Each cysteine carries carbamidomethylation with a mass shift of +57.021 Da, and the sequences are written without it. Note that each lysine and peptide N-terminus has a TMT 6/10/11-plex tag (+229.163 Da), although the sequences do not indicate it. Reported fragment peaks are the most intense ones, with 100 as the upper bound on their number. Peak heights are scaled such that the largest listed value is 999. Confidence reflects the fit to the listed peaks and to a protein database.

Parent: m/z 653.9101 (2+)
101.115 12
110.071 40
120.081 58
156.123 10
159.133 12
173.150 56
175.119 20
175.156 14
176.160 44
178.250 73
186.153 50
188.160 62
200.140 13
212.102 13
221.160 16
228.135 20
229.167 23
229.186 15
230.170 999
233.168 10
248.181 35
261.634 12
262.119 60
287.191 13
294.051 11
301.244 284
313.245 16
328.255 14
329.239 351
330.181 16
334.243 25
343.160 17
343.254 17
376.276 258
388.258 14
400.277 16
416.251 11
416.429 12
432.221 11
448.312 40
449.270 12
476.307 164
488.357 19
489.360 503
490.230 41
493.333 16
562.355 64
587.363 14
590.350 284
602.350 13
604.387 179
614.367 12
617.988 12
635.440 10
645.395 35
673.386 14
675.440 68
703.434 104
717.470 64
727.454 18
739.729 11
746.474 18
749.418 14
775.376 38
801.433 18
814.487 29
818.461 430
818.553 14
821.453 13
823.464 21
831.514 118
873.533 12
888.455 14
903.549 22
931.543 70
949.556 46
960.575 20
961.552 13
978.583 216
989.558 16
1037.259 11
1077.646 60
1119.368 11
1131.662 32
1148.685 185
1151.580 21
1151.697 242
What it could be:
- VFNIDLK: 99%
PTMs: only the fixed ones
Elemental formula: C56[13C]8H105N11[15N]2O15
Theoretical neutral mass: 1305.8062 Da
Explained intensity: 74%
Bond coverage: 6 of 6
From protein: Gamma-interferon-inducible protein 16 (IFI16, Q16666)
Position in protein: 615-621
Organism: Homo sapiens
Order taken from the database: none
Ion assignments: 376.276 = y1 | 489.360 = y2 | 604.387 = y3 | 717.470 = y4 | 831.514 = y5 | 978.583 = y6 | 329.239 = b1 | 476.307 = b2 | 590.350 = b3 | 703.434 = b4 | 818.461 = b5 | 931.543 = b6 | 587.363 = y3-NH3 | 814.487 = y5-NH3 | 960.575 = y6-H2O | 961.552 = y6-NH3 | 801.433 = b5-NH3 | 301.244 = a1 | 448.312 = a2 | 562.355 = a3 | 675.440 = a4 | 903.549 = a6 | 645.395 = p-NH3++ | 200.140 = int NI-CO | 228.135 = int NI | 262.119 = int FN | 343.160 = int NID | 490.230 = int FNID | 120.081 = imm F | 230.170 = cleaved tag

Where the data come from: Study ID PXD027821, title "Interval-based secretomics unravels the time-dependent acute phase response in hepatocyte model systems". Taxonomy: Homo sapiens. The sample: material: secretome (cell culture supernatant). Proteolysis: trypsin. MS instrument: Q Exactive.